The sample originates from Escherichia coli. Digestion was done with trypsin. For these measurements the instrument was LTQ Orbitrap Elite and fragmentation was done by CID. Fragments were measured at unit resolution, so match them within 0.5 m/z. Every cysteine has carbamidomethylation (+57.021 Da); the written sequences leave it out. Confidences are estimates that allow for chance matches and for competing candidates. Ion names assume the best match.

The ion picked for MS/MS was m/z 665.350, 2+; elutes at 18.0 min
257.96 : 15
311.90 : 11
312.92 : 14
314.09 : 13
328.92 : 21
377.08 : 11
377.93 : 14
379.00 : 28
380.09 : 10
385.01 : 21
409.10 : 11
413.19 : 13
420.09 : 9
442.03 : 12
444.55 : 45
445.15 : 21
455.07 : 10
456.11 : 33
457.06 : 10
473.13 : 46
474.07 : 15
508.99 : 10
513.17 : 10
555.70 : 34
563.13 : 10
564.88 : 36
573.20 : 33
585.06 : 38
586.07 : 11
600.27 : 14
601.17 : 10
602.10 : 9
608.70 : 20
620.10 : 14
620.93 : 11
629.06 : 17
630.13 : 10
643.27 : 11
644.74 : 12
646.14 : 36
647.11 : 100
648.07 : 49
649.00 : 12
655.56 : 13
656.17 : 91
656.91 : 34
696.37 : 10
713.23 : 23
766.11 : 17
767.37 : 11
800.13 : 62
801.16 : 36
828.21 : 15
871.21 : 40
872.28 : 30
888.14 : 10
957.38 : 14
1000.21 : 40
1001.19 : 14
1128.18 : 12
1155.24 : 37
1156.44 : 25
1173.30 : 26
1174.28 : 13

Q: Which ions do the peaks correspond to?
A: 473.13 is y4, 573.20 is y10²⁺, 442.03 is b4, 513.17 is b5, 600.27 is b6, 656.17 is p-H2O²⁺, 474.07 is y4+i

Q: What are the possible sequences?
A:
  LAQEASQEAARR, very high

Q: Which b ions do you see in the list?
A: b4, b5 and b6.